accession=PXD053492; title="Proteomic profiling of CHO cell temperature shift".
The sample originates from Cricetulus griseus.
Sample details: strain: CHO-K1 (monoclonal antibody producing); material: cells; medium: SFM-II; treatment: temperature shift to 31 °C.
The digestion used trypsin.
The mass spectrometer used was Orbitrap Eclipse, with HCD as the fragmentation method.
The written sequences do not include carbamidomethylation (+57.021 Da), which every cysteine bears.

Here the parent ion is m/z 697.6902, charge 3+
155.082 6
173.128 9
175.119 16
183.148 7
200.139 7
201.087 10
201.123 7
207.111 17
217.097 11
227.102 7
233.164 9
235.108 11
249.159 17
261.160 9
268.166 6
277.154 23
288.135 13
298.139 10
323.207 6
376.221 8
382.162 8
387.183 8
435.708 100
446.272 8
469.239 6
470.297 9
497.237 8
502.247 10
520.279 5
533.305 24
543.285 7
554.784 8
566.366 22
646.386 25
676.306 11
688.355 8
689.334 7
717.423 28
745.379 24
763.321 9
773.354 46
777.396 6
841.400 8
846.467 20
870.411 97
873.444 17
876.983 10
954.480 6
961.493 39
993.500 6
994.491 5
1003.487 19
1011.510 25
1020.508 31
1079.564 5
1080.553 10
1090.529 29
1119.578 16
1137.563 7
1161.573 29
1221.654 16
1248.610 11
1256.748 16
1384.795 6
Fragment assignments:
y1 +R	175.119
y5	676.306
y6 +P	773.354
y6 2+	387.183
y7 +P	870.411
y7 2+	435.708
y9 +PL	1080.553
y10 +G	1137.563
b2 +AK	200.139
b5 2+ +TPV	249.159
b8 +DND	841.400
b9 +L	954.480
b10 +G	1011.510
b11 2+ +P	554.784
b12 +L	1221.654
b9-NH3 2+	469.239
b10-H2O	993.500
b10-NH3	994.491
internal GP	155.082
internal LGP	268.166
Peptide call: AKTPVDNDLGPLPPGWEER [good, 90%]
Modifications: none
Chemical formula: C93H143N25O30
Calculated mass: 2090.0433 Da
Error: +2.6 ppm
Share of listed intensity explained: 40%
Neutral mass: 2090.049 Da
Order not fixed by the main ion series: A1-K2, T3-V5, D6-D8, G15-E18
Likely interfering peptide: IYVFQGEAAEIR [z=2] - b2 277.154, b3 376.221, y7 745.379, y8 873.444, y9 1020.508, y10 1119.578